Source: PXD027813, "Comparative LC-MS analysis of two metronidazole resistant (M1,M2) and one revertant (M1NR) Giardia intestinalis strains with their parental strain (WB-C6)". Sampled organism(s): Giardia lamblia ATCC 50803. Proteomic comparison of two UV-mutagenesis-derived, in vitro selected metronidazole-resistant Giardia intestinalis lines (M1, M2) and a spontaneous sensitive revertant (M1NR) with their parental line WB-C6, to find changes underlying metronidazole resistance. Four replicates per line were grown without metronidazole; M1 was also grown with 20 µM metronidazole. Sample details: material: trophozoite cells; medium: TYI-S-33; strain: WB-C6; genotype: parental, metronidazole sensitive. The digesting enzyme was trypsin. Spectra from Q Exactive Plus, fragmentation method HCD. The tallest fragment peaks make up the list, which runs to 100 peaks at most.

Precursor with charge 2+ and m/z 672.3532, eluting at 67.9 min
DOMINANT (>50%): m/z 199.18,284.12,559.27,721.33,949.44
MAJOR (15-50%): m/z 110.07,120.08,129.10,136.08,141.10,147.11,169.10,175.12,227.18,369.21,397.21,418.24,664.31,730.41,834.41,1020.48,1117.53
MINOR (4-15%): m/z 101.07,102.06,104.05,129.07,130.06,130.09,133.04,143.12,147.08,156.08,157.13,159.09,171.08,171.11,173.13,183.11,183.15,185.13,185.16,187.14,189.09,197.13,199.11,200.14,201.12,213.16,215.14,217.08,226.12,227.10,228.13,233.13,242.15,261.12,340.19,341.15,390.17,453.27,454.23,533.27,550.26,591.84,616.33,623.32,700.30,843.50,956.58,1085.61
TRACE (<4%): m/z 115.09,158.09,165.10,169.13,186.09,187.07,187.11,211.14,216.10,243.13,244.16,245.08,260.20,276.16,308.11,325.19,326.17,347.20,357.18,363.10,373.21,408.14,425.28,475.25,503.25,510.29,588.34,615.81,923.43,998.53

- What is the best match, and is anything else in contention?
  LLPADIGMDAATR (confidence 99%)

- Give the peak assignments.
  104.05: immonium M; 141.10: int(PA-CO); 143.12: int(IG-CO); 158.09: y1-NH3; 169.10: int(PA); 171.11: int(IG); 175.12: y1; 183.15: int(LP-CO); 187.07: int(AD); 199.18: a2; 211.14: int(LP); 227.18: b2; 276.16: y2; 284.12: int(PAD); 347.20: y3; 357.18: int(ADIG); 397.21: int(LPAD); 418.24: y4; 454.23: int(PADIG); 510.29: b5; 533.27: y5; 550.26: y11-H2O++; 559.27: y11++; 615.81: y12++; 664.31: y6; 721.33: y7; 834.41: y8; 949.44: y9; 1020.48: y10; 1117.53: y11

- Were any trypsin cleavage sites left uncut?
  No missed cleavages.